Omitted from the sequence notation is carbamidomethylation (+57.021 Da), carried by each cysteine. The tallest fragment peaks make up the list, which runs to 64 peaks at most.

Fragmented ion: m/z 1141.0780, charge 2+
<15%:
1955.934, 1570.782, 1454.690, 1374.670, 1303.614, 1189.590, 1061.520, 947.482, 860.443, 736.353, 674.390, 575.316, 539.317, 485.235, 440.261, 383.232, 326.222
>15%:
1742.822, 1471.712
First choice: (ac)-ALVGGVGDVPANQNSGEVESLAR
Match probability: 99%
Other contenders: -
PTMs: acetylation on the N-terminus
Monoisotopic mass: 2280.1346 Da
Intensity explained: 91%
Backbone bonds with an ion: 13 of 22
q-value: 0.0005
Observed mass: 2280.141 Da
Residues the ladder does not order: A1-V3, G5-V6, G7-D8, G16-E17, E19-R23
Interpreted peaks: [(383.232, "b4"), (539.317, "b6"), (575.316, "y5"), (674.390, "y6"), (736.353, "y14^2+"), (860.443, "y8"), (947.482, "y9"), (1061.520, "y10"), (1189.590, "y11"), (1303.614, "y12"), (1374.670, "y13"), (1454.690, "y14-NH3"), (1471.712, "y14"), (1570.782, "y15"), (1742.822, "y17"), (1955.934, "y20")]

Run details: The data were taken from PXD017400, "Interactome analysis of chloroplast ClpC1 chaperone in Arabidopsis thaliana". The analysed material came from Arabidopsis thaliana. Experimental condition: material: rosette leaf, StrepTactin affinity eluate. The digestion used trypsin. Instrument for these spectra: Q Exactive.